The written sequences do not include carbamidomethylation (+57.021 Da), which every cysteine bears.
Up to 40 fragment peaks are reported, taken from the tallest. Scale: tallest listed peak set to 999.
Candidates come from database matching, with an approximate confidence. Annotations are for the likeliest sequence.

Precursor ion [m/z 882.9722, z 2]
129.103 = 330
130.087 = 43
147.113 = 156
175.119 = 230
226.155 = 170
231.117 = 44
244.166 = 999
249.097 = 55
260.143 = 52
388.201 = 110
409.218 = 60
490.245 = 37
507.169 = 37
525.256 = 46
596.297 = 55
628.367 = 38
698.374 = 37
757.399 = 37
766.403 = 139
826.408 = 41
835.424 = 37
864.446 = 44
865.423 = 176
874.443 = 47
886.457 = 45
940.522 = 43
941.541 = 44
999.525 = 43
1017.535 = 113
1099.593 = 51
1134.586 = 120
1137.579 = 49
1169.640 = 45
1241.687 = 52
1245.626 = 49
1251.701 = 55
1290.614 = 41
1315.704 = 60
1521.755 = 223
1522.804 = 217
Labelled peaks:
147.113,y1 +K
244.166,y2 +P
628.367,y6
757.399,y7 +E
886.457,y8 +E
999.525,y9 +L
1169.640,y11 +AV
260.143,b2 +MK
388.201,b3 +Q
525.256,b4 +H
596.297,b5 +A
766.403,b7 +AV
1137.579,b10 +LEE
1521.755,b14
129.103,y1-H2O
130.087,y1-NH3
226.155,y2-H2O
874.443,precursor-NH3(2+)
Likeliest peptide: MKQHAAVLEEGVLDPK (99%)
PTMs: none | Molecular formula: C77H129N21O24S | Theoretical neutral mass: 1763.9240 Da | Error: +3.3 ppm | Cleavages seen: 10 of 15 | Protein: Bifunctional 3'-phosphoadenosine 5'-phosphosulfate synthase 2 (PAPSS2, O95340) | Position in protein: 459-474 | Organism: Homo sapiens | Precursor neutral mass: 1763.930 Da

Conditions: Species: Homo sapiens. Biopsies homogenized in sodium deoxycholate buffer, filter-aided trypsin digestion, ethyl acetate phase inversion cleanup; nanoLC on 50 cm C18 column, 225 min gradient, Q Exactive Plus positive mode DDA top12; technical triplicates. Conditions of this sample: material: colon mucosa biopsy; clinical group: rheumatoid arthritis, gastrointestinal healthy; method: label-free LC-MS/MS, Q Exactive Plus, positive DDA. For digestion, trypsin was used. The method of fragmentation was HCD.